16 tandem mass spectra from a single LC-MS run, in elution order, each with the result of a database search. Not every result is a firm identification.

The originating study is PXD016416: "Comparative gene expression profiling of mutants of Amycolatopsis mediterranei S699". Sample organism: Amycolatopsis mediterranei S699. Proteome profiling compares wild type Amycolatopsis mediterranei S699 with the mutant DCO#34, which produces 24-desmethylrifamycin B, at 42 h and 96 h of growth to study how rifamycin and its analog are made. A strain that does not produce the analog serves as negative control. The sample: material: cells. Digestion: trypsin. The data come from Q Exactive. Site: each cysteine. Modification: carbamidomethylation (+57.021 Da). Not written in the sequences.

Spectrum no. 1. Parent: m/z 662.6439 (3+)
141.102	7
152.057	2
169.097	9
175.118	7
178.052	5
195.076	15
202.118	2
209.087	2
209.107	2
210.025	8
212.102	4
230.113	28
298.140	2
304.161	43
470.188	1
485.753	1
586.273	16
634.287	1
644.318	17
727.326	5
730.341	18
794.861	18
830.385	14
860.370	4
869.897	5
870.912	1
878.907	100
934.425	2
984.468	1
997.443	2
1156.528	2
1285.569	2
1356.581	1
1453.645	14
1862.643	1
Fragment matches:
| m/z | ion |
|---|---|
| 175.12 | y_1 |
| 304.16 | y_2 |
| 860.37 | y_8 |
| 644.32 | y_12++ |
| 730.34 | y_14++ |
| 794.86 | y_15++ |
| 830.39 | y_16++ |
| 878.91 | y_17++ |
| 586.27 | y_17+++ |
| 230.11 | b_2 |
| 869.90 | y_17-H2O++ |
| 934.43 | y_18-NH3++ |
| 212.10 | b_2-H2O |
| 202.12 | a_2 |
| 141.10 | int. PA-CO |
| 169.10 | int. PA |
| 298.14 | int. PAE |
| 470.19 | int. PAEGD |
ID: TQPAEGDSAIRPEASGDER, probability 99%
Calculated mass: 1984.9086 Da
Share of listed intensity explained: 82%
Source protein: GntR family transcriptional regulator (RAM_45035, A0A9R0UDZ6)

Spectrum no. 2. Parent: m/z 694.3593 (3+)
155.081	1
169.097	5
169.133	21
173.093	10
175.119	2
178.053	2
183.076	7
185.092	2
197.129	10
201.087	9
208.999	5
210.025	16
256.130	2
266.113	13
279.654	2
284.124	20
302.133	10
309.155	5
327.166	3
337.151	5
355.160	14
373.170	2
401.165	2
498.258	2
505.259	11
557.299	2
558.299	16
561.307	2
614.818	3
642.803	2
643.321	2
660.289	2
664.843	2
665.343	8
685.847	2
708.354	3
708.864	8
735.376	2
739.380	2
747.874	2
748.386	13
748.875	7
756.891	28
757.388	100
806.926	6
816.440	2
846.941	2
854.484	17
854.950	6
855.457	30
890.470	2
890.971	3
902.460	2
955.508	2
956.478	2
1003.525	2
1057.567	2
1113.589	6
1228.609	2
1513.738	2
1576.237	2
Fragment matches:
| m/z | ion |
|---|---|
| 175.12 | y_1 |
| 558.30 | y_6 |
| 279.65 | y_6++ |
| 854.48 | y_9 |
| 1113.59 | y_12 |
| 557.30 | y_12++ |
| 664.84 | y_14++ |
| 708.35 | y_15++ |
| 756.89 | y_16++ |
| 854.95 | y_18++ |
| 890.47 | y_19++ |
| 201.09 | b_2 |
| 302.13 | b_3 |
| 373.17 | b_4 |
| 747.87 | y_16-H2O++ |
| 748.39 | y_16-NH3++ |
| 183.08 | b_2-H2O |
| 284.12 | b_3-H2O |
| 355.16 | b_4-H2O |
| 735.38 | b_8-H2O |
| 173.09 | a_2 |
| 890.97 | y_19++ isotope |
ID: EATAPVPSTNGTTPAKPAGASR, probability 90%
Calculated mass: 2080.0549 Da
Share of listed intensity explained: 37%
Source protein: Uncharacterized protein (RAM_00120, A0A9R0U4C7)

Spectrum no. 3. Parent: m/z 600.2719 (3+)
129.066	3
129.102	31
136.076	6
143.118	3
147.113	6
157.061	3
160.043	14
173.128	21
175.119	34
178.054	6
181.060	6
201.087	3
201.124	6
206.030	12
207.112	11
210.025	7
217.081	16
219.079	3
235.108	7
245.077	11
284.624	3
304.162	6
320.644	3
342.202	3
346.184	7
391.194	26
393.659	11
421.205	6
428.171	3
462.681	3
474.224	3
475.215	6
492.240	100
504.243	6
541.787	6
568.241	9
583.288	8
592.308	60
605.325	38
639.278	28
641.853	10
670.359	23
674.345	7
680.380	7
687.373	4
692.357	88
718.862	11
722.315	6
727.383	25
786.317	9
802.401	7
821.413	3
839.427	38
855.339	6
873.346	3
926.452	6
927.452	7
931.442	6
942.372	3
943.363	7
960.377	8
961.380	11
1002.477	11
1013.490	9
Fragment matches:
| m/z | ion |
|---|---|
| 175.12 | y_1 |
| 304.16 | y_2 |
| 391.19 | y_3 |
| 492.24 | y_4 |
| 605.33 | y_5 |
| 692.36 | y_6 |
| 839.43 | y_7 |
| 926.45 | y_8 |
| 1013.49 | y_9 |
| 421.21 | b_3 |
| 568.24 | b_4 |
| 284.62 | b_4++ |
| 639.28 | b_5 |
| 786.32 | b_6 |
| 393.66 | b_6++ |
| 873.35 | b_7 |
| 960.38 | b_8 |
| 474.22 | y_4-H2O |
| 475.22 | y_4-NH3 |
| 674.35 | y_6-H2O |
| 821.41 | y_7-H2O |
| 504.24 | b_4-CH4SO |
| 722.32 | b_6-CH4SO |
| 855.34 | b_7-H2O |
| 428.17 | b_7-H2O++ |
| 942.37 | b_8-H2O |
| 943.36 | b_8-NH3 |
| 173.13 | int. SI-CO |
| 201.12 | int. SI |
| 207.11 | int. SF-CO |
| 217.08 | int. SE |
| 219.08 | int. M(+15.99)A |
| 235.11 | int. SF |
| 136.08 | imm(Y) |
| 927.45 | y_8 isotope |
ID: KYEM(+15.99)AM(+15.99)SSFSITSER, probability 99%
Calculated mass: 1797.7913 Da
Share of listed intensity explained: 64%
Source protein: ABC transporter substrate-binding protein (RAM_47230, A0A9R0P7T3)

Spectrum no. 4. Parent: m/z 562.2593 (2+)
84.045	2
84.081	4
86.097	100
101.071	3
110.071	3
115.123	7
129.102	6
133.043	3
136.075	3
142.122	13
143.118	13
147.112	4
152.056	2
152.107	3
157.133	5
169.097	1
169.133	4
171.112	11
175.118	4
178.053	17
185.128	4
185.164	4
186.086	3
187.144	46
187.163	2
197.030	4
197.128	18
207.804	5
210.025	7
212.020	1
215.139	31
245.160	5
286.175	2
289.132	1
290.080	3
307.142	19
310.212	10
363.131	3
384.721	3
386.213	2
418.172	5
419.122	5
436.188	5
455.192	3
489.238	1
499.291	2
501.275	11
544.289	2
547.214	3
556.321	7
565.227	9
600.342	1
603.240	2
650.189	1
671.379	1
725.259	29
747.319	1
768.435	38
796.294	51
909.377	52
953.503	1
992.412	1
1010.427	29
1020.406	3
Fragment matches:
| m/z | ion |
|---|---|
| 147.11 | y_1 |
| 307.14 | y_2 |
| 436.19 | y_3 |
| 565.23 | y_4 |
| 725.26 | y_5 |
| 363.13 | y_5++ |
| 796.29 | y_6 |
| 909.38 | y_7 |
| 455.19 | y_7++ |
| 1010.43 | y_8 |
| 215.14 | b_2 |
| 129.10 | y_1-H2O |
| 289.13 | y_2-H2O |
| 418.17 | y_3-H2O |
| 547.21 | y_4-H2O |
| 992.41 | y_8-H2O |
| 197.13 | b_2-H2O |
| 310.21 | b_3-H2O |
| 187.14 | a_2 |
| 157.13 | int. LA-CO |
| 185.13 | int. LA |
| 286.18 | int. TLA |
| 290.08 | int. CE |
| 419.12 | int. CEE |
| 84.05 | imm(E-H2O) |
| 84.08 | imm(K-NH3) |
| 86.10 | imm(L/I) |
| 133.04 | imm(C(cam)) |
ID: ITLACEECK, probability 99%
Calculated mass: 1122.5049 Da
Share of listed intensity explained: 70%
Source protein: Large ribosomal subunit protein bL33 (rpmG, A0A9R0NR43)
Further peaks fit a co-eluting peptide: GIGQPAVPQTR, charge 2, m/z 562.31; its peaks: b_2 171.11, y_1 175.12, y_4 501.28, y_5 600.34, y_6 671.38, y_7 768.44

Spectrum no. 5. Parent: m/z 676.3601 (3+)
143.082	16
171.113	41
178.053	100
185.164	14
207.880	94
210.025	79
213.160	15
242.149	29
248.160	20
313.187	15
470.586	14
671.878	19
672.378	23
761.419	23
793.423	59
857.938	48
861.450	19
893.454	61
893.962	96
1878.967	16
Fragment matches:
| m/z | ion |
|---|---|
| 248.16 | y_2 |
| 671.88 | y_13++ |
| 793.42 | y_16++ |
| 857.94 | y_17++ |
| 893.45 | y_18++ |
| 143.08 | b_2 |
| 242.15 | b_3 |
| 313.19 | b_4 |
| 761.42 | y_16-CH4SO++ |
| 672.38 | y_13++ isotope |
| 893.96 | y_18++ isotope |
ID: AAVAEGGEPASGRPVLM(+15.99)GITK, probability 90%
Calculated mass: 2026.0517 Da
Share of listed intensity explained: 51%
Source protein: DNA-directed RNA polymerase subunit beta' (rpoC, A0A9R0U633)

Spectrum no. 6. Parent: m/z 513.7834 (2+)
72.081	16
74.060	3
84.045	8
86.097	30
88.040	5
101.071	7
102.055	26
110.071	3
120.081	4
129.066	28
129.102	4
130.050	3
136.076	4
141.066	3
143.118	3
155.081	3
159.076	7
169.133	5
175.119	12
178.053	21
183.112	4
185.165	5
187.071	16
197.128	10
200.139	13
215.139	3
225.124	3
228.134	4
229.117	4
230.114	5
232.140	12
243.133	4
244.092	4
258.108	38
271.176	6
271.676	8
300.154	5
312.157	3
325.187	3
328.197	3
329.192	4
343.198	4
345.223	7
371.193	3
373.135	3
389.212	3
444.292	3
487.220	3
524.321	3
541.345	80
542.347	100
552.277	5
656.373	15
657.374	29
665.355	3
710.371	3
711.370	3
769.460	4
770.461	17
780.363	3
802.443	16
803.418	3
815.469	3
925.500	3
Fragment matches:
| m/z | ion |
|---|---|
| 175.12 | y_1 |
| 232.14 | y_2 |
| 345.22 | y_3 |
| 444.29 | y_4 |
| 541.35 | y_5 |
| 271.18 | y_5++ |
| 656.37 | y_6 |
| 769.46 | y_7 |
| 129.07 | b_2 |
| 258.11 | b_3 |
| 371.19 | b_4 |
| 328.20 | y_3-NH3 |
| 524.32 | y_5-NH3 |
| 101.07 | a_2 |
| 230.11 | a_3 |
| 343.20 | a_4 |
| 159.08 | int. GE-CO |
| 169.13 | int. PV-CO |
| 187.07 | int. GE |
| 197.13 | int. PV |
| 215.14 | int. EL-CO |
| 225.12 | int. EL-H2O |
| 229.12 | int. LD |
| 243.13 | int. EL |
| 300.15 | int. GEL |
| 312.16 | int. DPV |
| 72.08 | imm(V) |
| 84.05 | imm(E-H2O) |
| 86.10 | imm(L/I) |
| 88.04 | imm(D) |
| 102.06 | imm(E) |
ID: AGELDPVIGR, probability 99%
Calculated mass: 1025.5506 Da
Share of listed intensity explained: 56%
Source protein: Chaperone protein ClpB (clpB, A0A9R0P8C6)

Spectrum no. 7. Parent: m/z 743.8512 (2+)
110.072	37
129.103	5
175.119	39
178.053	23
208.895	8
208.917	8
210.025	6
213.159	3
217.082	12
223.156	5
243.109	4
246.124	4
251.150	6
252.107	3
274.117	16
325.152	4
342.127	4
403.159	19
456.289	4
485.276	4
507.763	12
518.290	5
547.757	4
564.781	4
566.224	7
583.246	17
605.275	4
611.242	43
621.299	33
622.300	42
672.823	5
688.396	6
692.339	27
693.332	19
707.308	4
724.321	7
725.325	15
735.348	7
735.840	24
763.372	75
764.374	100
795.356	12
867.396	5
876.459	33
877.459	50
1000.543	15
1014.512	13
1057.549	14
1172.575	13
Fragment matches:
| m/z | ion |
|---|---|
| 175.12 | y_1 |
| 621.30 | y_5 |
| 692.34 | y_6 |
| 763.37 | y_7 |
| 876.46 | y_8 |
| 611.24 | b_5 |
| 724.32 | b_6 |
| 795.36 | b_7 |
| 342.13 | b_3-H2O |
| 707.31 | b_6-NH3 |
| 583.25 | a_5 |
| 110.07 | imm(H) |
ID: (+42.01)-TTDNHIAAPSFDR, probability 90%
Calculated mass: 1485.6848 Da
Share of listed intensity explained: 40%
Source protein: PA containing protein (RAM_04395, A0A9R0U696)

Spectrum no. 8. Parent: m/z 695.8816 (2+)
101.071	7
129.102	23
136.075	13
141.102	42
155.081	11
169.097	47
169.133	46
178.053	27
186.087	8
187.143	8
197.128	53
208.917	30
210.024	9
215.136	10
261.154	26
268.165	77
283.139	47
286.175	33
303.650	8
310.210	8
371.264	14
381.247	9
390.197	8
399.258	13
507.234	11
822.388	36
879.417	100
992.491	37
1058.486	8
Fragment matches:
| m/z | ion |
|---|---|
| 507.23 | y_5 |
| 822.39 | y_8 |
| 879.42 | y_9 |
| 992.49 | y_10 |
| 215.14 | b_2 |
| 286.18 | b_3 |
| 399.26 | b_4 |
| 129.10 | y_1-H2O |
| 197.13 | b_2-H2O |
| 268.17 | b_3-H2O |
| 381.25 | b_4-H2O |
| 187.14 | a_2 |
| 141.10 | int. PA-CO |
| 155.08 | int. GP |
| 169.10 | int. PA |
ID: ITALIGPAFSGESK, probability 90%
Calculated mass: 1389.7504 Da
Share of listed intensity explained: 66%
Source protein: Branched-chain amino acid ABC transporter periplasmic protein (RAM_31480, A0A9R0UBG1)

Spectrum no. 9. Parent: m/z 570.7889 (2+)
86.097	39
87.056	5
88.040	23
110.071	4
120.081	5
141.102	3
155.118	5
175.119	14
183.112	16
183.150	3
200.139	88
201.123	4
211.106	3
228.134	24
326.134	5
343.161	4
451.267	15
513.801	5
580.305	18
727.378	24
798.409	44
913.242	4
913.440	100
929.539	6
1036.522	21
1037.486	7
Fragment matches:
| m/z | ion |
|---|---|
| 175.12 | y_1 |
| 451.27 | y_3 |
| 580.31 | y_4 |
| 727.38 | y_5 |
| 798.41 | y_6 |
| 913.44 | y_7 |
| 228.13 | b_2 |
| 343.16 | b_3 |
| 211.11 | b_2-NH3 |
| 326.13 | b_3-NH3 |
| 87.06 | a_1 |
| 200.14 | a_2 |
| 86.10 | imm(L/I) |
| 88.04 | imm(D) |
| 120.08 | imm(F) |
ID: NLDAFEYLR, probability 99%
Calculated mass: 1139.5611 Da
Share of listed intensity explained: 84%
Source protein: adenosine deaminase (RAM_04400, A0A9R0NRL8)

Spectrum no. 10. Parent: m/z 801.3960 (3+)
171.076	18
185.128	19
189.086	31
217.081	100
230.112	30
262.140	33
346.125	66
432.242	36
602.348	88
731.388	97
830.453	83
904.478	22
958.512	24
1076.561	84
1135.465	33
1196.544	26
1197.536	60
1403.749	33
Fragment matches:
| m/z | ion |
|---|---|
| 262.14 | y_2 |
| 432.24 | y_4 |
| 602.35 | y_6 |
| 731.39 | y_7 |
| 830.45 | y_8 |
| 958.51 | y_9 |
| 217.08 | b_2 |
| 346.13 | b_3 |
| 1196.54 | b_11 |
| 189.09 | a_2 |
| 185.13 | int. LA |
| 230.11 | int. TQ |
ID: TDELDSTHTPVFTQVEGLAVDK, probability 90%
Calculated mass: 2401.1649 Da
Share of listed intensity explained: 72%
Source protein: Phenylalanine--tRNA ligase alpha subunit (pheS, A0A9R0P1T2)

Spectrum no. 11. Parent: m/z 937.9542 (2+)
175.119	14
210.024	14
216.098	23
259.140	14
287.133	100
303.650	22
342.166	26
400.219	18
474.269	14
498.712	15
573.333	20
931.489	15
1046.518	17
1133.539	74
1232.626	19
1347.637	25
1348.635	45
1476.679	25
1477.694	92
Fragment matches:
| m/z | ion |
|---|---|
| 175.12 | y_1 |
| 474.27 | y_4 |
| 573.33 | y_5 |
| 216.10 | b_3 |
| 287.13 | b_4 |
| 400.22 | b_5 |
| 259.14 | a_4 |
ID: TGGAIEDVSDEEVVEGIR, probability 90%
Calculated mass: 1873.8905 Da
Share of listed intensity explained: 34%
Source protein: Threonine synthase (RAM_34305, A0A9R0P324)

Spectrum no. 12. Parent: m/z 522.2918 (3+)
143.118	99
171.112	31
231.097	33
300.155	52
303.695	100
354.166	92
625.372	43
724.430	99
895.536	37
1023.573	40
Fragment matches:
| m/z | ion |
|---|---|
| 625.37 | y_5 |
| 724.43 | y_6 |
| 1023.57 | y_9 |
| 354.17 | b_3-H2O |
| 231.10 | a_2 |
| 143.12 | int. AV-CO |
| 171.11 | int. AV |
| 300.16 | int. AVE |
ID: EEIAVEAVVEHLVK, probability 60% or another sequence or form, probability 40%

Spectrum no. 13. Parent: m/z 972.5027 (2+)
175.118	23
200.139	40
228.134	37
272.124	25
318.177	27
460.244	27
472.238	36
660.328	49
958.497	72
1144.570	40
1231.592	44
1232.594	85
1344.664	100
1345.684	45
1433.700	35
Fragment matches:
| m/z | ion |
|---|---|
| 318.18 | y_4 |
| 460.24 | y_6 |
| 660.33 | y_8 |
| 958.50 | y_11 |
| 1144.57 | y_12 |
| 1231.59 | y_13 |
| 1344.66 | y_14 |
| 200.14 | int. QV-CO |
| 228.13 | int. QV |
| 272.12 | int. PSS |
| 472.24 | int. PSSTV |
ID: GAPSSTVLSWAQVAEAAGGGK, probability 90%
Calculated mass: 1942.9749 Da
Share of listed intensity explained: 73%
Source protein: Carbon-monoxide dehydrogenase large subunit (RAM_26720, A0A9R0P026)

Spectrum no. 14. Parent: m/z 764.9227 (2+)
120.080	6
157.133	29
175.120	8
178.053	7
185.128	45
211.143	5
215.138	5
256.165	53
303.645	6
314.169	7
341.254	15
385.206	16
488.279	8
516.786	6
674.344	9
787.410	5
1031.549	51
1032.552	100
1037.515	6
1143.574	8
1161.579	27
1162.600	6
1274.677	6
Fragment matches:
| m/z | ion |
|---|---|
| 175.12 | y_1 |
| 488.28 | y_4 |
| 674.34 | y_6 |
| 1031.55 | y_9 |
| 185.13 | b_2 |
| 256.17 | b_3 |
| 1143.57 | y_10-NH3 |
| 157.13 | a_2 |
| 314.17 | int. AIE |
| 385.21 | int. AAIE |
| 120.08 | imm(F) |
ID: LAAIEPFLADLAER, probability 90%
Calculated mass: 1527.8297 Da
Share of listed intensity explained: 55%
Source protein: DUF885 domain-containing protein (RAM_15115, A0A9R0NVR3)

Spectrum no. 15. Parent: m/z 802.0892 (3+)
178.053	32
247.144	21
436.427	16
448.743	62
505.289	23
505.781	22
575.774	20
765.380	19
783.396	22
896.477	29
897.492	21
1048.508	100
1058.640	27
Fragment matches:
| m/z | ion |
|---|---|
| 765.38 | y_6 |
| 1048.51 | y_9 |
| 783.40 | b_8 |
| 896.48 | b_9 |
| 448.74 | b_9++ |
| 505.29 | b_10++ |
| 247.14 | int. VF |
ID: QSAKPDGVILVFTPGEWDAFVK, probability 60% or another sequence or form, probability 40%

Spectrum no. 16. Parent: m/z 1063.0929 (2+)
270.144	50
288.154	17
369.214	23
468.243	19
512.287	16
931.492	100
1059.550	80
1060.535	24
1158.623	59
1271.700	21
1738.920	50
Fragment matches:
| m/z | ion |
|---|---|
| 931.49 | y_8 |
| 1059.55 | y_10 |
| 1158.62 | y_11 |
| 1271.70 | y_12 |
| 1738.92 | y_16 |
| 288.15 | b_3 |
| 270.14 | b_3-H2O |
| 369.21 | b_4-H2O |
| 468.24 | int. PLEQ |
ID: SVTVPLEQLVGAPGVDFLQR, probability 90%
Calculated mass: 2124.1579 Da
Share of listed intensity explained: 91%
Source protein: ESX secretion-associated protein EspG (RAM_44895, A0A9R0P6Y1)